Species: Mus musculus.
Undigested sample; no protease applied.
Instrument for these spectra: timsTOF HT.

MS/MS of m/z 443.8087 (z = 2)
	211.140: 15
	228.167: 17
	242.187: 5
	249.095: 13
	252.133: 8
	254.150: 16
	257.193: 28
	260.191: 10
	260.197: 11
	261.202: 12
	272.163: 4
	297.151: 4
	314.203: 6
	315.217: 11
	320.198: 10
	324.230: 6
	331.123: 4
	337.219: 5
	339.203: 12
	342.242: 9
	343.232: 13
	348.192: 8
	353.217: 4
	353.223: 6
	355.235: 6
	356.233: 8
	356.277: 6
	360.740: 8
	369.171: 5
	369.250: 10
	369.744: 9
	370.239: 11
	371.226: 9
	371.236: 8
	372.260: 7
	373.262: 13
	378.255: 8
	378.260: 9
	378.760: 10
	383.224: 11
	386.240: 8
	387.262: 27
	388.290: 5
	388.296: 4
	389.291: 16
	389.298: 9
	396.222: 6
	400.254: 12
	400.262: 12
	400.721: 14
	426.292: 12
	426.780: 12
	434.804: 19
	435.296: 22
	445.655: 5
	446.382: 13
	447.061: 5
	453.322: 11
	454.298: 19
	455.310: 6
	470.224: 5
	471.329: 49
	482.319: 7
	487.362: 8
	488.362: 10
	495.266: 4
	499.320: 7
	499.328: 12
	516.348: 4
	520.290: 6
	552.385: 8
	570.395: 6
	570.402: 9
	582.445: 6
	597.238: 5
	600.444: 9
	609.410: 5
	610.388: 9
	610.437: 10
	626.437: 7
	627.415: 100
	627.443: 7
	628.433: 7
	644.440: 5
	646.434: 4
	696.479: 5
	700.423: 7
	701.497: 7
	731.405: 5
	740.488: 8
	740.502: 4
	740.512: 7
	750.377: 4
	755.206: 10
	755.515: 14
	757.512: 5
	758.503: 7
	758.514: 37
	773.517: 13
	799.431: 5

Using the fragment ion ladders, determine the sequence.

At charge 2+, a precursor m/z of 443.8087 gives a neutral mass of 885.603 Da.

From the C-terminus, the y series, with water plus one proton (19.018) as its origin:
y2 260.197: +241.179 = tentatively K + L/I, order unknown
y3 388.290: +128.093 = K
y4 487.362: +99.072 = V
y5 600.444: +113.082 = L/I
y6 701.497: +101.053 = T
y7 758.514: +57.017 = G
Beyond the last y ion, up to the whole peptide (MH+): 128.10 = K

The b ladder begins at 1.007 (a proton) and is read from the N-terminus:
b? 400.254: +399.247 = unidentified residues
b? 499.328: +99.074 = V
b? 627.415: +128.087 = K
b? 755.515: +128.100 = K
(MH+ - H2O) less the final b ion: 113.08 = L/I

The peptide comes out as KGTIVKKL, calculated mass 885.601 Da. These steps cannot tell L from I.

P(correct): 99%
Ions assigned:
627.415	b6
471.329	a5
758.514	y7
435.296	p-NH3^2+
434.804	p-H2O^2+
755.515	b7
499.328	b5
400.254	b4
260.197	y2
383.224	b4-NH3
369.250	b7-H2O^2+
378.260	b7^2+
600.444	y5
342.242	y6-H2O^2+
369.744	b7-NH3^2+
371.226	int GTIV
610.388	b6-NH3
487.362	y4
372.260	a4
701.497	y6
242.187	y2-H2O
609.410	b6-H2O
388.290	y3
740.502	y7-H2O